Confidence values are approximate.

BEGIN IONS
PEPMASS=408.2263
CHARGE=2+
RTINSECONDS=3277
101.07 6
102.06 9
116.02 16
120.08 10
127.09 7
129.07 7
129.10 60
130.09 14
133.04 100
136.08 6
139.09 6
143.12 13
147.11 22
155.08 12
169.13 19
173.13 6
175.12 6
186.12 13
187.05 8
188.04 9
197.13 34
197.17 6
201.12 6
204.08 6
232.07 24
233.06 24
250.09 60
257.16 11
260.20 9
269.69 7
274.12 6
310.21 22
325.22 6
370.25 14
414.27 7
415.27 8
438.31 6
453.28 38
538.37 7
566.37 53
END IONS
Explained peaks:
| m/z | ion |
|---|---|
| 250.09 | y2 |
| 129.07 | b2 |
| 257.16 | b3 |
| 453.28 | b5 |
| 566.37 | b6 |
| 232.07 | y2-18 |
| 101.07 | a2 |
| 538.37 | a6 |
| 310.21 | internal PVI |
| 325.22 | internal KPV |
| 438.31 | internal KPVI |
| 133.04 | imm. C(cam) |
Proposed sequence: AGKPVIC[Carbamidomethyl]A, high, 95%
Modifications: carbamidomethylation on C7
Intensity explained: 48%
From protein: Pyruvate kinase PKM (PKM, P14618)
Species: Homo sapiens
Precursor neutral mass: 814.438 Da
Termini: one end was not made by the enzyme
Order not shown by the fragments: A1-G2, P4-V5, C7-A8

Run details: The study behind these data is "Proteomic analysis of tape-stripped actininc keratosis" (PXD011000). The biological material was derived from Homo sapiens. Conditions of this sample: material: skin stratum corneum (tape strip); clinical group: actinic keratosis lesion. The digestion used trypsin. Mass spectrometer: Q Exactive. Fragmentation method: HCD.